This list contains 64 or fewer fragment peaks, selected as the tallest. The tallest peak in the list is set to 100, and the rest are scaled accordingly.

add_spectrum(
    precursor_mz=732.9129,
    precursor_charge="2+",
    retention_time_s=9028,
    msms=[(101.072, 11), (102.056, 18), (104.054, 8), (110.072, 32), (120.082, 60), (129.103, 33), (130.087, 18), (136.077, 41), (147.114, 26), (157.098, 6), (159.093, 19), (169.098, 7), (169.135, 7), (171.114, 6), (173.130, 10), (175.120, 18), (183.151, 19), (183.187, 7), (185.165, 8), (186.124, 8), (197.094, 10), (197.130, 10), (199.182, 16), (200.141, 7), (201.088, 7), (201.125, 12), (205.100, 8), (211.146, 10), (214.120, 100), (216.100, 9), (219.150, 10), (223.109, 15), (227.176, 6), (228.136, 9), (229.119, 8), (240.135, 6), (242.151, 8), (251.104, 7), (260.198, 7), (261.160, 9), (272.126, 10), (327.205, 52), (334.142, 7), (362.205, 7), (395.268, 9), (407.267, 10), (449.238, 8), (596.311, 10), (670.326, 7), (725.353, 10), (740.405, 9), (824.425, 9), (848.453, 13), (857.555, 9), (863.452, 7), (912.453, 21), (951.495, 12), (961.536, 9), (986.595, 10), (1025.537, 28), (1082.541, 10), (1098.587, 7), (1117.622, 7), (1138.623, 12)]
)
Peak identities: 214.120 (b2) | 120.082 (imm F) | 327.205 (b3) | 129.103 (y1-H2O) | 1025.537 (y9) | 147.114 (y1) | 912.453 (y8) | 102.056 (imm E) | 130.087 (y1-NH3) | 1138.623 (y10) | 197.094 (b2-NH3) | 407.267 (y3) | 740.405 (y6) | 186.124 (a2) | 260.198 (y2) | 334.142 (internal GFE)
Leading candidate: VNLIIGDGFEFLK
Est. probability: 99%
Modified residues: none
Error: +6.0 ppm
Backbone bonds with an ion: 8 of 12
Protein's organism: Candida albicans
Order not fixed by the main ion series: V1-N2, G6-D7, G8-E10

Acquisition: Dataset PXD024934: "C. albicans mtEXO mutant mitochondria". Species sampled: Candida albicans. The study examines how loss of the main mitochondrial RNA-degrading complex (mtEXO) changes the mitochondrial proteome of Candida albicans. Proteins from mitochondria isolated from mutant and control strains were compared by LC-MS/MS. Conditions of this sample: material: isolated mitochondria; extract: FASP trypsin digest. Proteins were digested with trypsin. MS instrument: LTQ Orbitrap Elite | fragmentation: HCD.